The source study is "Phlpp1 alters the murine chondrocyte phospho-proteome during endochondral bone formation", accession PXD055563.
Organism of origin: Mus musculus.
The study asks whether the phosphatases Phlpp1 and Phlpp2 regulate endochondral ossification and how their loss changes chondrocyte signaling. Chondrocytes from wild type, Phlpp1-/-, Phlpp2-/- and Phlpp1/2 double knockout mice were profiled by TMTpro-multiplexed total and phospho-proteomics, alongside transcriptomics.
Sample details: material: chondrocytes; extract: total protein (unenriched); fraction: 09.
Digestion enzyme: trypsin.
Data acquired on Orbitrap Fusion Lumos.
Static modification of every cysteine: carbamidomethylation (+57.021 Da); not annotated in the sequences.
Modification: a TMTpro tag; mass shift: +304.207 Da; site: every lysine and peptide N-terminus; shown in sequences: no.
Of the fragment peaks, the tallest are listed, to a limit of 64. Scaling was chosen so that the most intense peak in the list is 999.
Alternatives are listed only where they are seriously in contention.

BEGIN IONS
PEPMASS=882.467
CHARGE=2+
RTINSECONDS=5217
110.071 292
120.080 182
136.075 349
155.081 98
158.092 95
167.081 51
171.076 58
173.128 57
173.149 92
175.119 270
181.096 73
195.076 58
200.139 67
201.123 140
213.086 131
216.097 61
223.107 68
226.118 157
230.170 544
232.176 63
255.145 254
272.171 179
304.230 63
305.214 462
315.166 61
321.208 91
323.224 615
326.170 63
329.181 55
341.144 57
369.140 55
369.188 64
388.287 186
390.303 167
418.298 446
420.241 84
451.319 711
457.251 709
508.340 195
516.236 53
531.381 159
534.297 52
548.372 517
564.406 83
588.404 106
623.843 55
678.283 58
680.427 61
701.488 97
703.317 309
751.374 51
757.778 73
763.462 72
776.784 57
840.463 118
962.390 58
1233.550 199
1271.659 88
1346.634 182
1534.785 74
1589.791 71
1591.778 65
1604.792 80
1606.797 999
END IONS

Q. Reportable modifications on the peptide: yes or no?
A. The answer is no.

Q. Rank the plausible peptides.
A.
* LIGLTSGDMDANPR (99%)

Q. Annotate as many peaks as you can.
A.
457.251  y4
305.214  intact tag
418.298  b1
703.317  y6
175.119  y1
255.145  y2-NH3
1233.550  y12
1346.634  y13
272.171  y2
390.303  a1
531.381  b2
588.404  b3
701.488  b4
158.092  y1-NH3
369.188  y3-NH3
962.390  y9

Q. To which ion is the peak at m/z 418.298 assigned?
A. m/z 418.298 is b1: the first residue (L), charge 1+.

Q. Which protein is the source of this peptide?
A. RNA-binding protein 27 (Rbm27, Q5SFM8), residues 518 to 531.